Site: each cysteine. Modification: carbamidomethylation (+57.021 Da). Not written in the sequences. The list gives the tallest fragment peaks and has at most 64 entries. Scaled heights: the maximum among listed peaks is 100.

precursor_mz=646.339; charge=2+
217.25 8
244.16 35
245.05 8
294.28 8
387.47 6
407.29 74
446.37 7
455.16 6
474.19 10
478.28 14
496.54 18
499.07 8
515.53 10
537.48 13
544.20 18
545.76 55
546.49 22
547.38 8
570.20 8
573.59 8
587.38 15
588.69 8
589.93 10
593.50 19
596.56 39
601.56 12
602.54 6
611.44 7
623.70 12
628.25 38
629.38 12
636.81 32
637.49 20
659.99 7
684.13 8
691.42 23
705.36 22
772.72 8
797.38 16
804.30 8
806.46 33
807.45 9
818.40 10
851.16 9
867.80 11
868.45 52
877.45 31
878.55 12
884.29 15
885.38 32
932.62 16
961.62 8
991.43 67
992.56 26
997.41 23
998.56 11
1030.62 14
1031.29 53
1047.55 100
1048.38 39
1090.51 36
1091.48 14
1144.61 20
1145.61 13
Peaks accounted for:
244.16 y2
407.29 y3
478.28 y4
705.36 y6
818.40 y7
932.62 y8
1047.55 y9
589.93 y10^2
474.19 b4
587.38 b5
885.38 b8
570.20 b5-NH3
797.38 b7-NH3
868.45 b8-NH3
217.25 a2
446.37 a4
637.49 prec-H2O^2
1048.38 y9 isotope
Plausible peptides:
  IMDNLNLAYPK (very high)
PTMs: none | Calculated monoisotopic mass: 1290.6642 Da | Matched intensity: 37%

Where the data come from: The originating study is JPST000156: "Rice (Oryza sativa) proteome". The sample originates from Oryza sativa. Sample conditions: material: undifferentiated cultured cells; extract: tryptic digest. Proteolysis: trypsin. Spectra were acquired on LTQ Orbitrap. Expect fragment mass errors of up to 0.5 m/z.